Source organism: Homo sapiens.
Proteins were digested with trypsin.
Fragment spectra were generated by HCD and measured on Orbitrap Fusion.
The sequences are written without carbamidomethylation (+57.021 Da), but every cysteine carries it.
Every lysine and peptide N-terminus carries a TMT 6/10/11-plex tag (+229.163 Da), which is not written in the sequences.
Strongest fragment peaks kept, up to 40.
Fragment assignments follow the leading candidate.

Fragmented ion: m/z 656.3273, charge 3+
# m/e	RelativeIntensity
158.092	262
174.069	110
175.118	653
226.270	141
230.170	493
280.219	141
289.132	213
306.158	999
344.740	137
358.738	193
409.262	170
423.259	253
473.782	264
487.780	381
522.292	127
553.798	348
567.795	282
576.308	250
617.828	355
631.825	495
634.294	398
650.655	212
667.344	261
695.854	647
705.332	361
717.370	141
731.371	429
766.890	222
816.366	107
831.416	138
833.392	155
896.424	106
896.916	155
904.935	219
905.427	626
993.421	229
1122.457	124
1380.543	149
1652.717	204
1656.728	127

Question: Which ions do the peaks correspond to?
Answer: 175.118 y1, 306.158 y2, 634.294 y6, 705.332 y7, 833.392 y8, 993.421 y9, 1122.457 y10, 1380.543 y12, 358.738 b2++, 423.259 b3++, 487.780 b4++, 567.795 b5++, 631.825 b6++, 667.344 b7++, 695.854 b8++, 731.371 b9++, 766.890 b10++, 831.416 b11++, 158.092 y1-NH3, 289.132 y2-NH3, 816.366 y8-NH3, 650.655 p-NH3+++, 230.170 tag ion

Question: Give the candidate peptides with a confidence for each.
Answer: KEEECQAGAAEMR (prob. 99%)

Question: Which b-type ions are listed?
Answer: b2, b3, b4, b5, b6, b7, b8, b9, b10 and b11.

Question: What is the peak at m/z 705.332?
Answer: It is y7 at m/z 705.332: the last 7 residues (AGAAEMR), charge 1+.

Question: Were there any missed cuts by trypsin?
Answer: 1 in total, after K1.